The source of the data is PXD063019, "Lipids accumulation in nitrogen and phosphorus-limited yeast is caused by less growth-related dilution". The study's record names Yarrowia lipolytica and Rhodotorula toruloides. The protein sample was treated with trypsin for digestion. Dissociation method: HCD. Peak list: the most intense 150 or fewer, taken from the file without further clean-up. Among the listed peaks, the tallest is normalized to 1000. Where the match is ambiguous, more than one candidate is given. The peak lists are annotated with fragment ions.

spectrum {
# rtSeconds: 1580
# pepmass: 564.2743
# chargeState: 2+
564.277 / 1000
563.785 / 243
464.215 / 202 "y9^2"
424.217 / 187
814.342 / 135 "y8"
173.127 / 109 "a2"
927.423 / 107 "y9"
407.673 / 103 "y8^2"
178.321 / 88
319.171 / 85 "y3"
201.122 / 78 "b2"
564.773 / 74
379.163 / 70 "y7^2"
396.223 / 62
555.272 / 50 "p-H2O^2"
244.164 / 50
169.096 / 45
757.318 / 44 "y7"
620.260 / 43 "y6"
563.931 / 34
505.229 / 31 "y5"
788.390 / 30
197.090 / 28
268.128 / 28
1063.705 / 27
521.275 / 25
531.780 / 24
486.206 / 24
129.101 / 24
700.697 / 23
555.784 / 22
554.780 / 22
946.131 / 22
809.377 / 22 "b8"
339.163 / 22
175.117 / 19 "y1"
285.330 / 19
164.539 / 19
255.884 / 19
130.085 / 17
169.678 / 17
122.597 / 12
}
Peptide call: TVIGHDADSGR, 0.99
Mods: none
Calculated mass: 1126.5367 Da
Intensity explained: 33%
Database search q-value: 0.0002
Source protein: 60S ribosomal protein L2 (FGENESH: predicted gene_1.22, A0A061BIG9)
Protein positions: 134-144